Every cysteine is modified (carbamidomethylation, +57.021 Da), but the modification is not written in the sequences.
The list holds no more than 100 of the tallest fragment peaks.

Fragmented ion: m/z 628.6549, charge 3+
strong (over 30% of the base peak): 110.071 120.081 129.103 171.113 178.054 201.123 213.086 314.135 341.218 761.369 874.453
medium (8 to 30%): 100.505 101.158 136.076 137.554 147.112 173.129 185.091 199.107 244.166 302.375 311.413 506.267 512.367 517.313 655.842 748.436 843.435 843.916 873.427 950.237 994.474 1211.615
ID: TPDLFVAEHLDELTGAR (confident, 99%)
Calculated monoisotopic mass: 1882.9425 Da
Mass error: +0.2 ppm
Backbone bonds with an ion: 8 of 16
Precursor neutral mass: 1882.943 Da
Order not shown by the fragments: T1-P2, L4-F5, A7-E8, D11-E12, L13-R17
Fragment ions:
110.071,immonium H
120.081,immonium F
171.113,a(2)
185.091,int PD-CO
199.107,b(2)
213.086,int PD
314.135,b(3)
506.267,y(9)++
517.313,y(5)
655.842,y(12)++
761.369,y(7)
843.435,y(15)++
873.427,b(8)
874.453,y(8)
1211.615,y(11)

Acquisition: Proteins were digested with trypsin. Spectra were acquired on Orbitrap Fusion. The peak lists were processed by MaxQuant, which moves fragments of known charge to their 1+ m/z.